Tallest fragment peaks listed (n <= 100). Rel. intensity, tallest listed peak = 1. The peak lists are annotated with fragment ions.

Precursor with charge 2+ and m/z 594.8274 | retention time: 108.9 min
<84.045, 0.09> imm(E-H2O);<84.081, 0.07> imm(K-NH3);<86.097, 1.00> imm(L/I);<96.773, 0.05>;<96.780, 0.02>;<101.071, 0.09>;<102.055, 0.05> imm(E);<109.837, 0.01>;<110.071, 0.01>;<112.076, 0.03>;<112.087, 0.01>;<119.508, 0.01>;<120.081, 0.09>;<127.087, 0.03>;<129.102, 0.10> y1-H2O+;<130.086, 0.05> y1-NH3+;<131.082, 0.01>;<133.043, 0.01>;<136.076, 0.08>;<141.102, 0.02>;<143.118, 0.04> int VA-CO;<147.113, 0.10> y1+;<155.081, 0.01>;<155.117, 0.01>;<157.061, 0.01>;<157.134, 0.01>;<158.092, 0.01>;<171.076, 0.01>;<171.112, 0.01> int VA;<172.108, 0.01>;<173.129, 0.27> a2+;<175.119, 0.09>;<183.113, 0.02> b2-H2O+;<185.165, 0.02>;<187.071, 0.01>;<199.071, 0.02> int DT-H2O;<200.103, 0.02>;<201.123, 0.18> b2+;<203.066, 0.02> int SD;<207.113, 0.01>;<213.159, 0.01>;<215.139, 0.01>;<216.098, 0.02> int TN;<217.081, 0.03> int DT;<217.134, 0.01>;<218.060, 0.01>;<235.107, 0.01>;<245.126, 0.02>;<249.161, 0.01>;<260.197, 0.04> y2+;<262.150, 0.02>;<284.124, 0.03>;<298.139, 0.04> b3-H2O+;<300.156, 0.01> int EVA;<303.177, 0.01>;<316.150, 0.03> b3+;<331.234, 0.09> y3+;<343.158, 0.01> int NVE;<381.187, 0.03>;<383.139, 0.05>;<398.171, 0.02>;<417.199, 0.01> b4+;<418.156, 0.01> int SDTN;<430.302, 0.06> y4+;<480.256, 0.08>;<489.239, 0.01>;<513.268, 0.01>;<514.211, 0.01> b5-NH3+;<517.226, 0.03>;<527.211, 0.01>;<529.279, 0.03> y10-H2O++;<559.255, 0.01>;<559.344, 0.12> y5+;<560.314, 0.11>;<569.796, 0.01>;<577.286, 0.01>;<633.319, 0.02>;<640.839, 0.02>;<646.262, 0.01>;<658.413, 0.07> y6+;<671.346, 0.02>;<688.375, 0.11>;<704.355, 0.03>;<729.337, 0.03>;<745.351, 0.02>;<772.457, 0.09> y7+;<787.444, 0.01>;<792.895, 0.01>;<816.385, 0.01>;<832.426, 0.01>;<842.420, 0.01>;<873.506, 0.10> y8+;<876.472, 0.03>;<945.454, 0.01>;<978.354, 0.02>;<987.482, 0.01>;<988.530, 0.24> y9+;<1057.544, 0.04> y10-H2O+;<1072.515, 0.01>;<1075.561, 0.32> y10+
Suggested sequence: ISDTNVEVALK
ID confidence: 99%
Mods: none
Chemical formula: C51H89N13O19
Precursor error: +0.4 ppm
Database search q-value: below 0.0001

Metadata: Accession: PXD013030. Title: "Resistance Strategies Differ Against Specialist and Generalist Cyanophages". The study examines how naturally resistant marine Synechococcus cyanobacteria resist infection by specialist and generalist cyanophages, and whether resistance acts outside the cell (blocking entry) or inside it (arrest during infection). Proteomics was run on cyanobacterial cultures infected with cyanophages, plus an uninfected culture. Recorded for this sample: organism: Synechococcus; treatment: cyanophage infection. enzyme=trypsin. Instrument and fragmentation method: Q Exactive, HCD.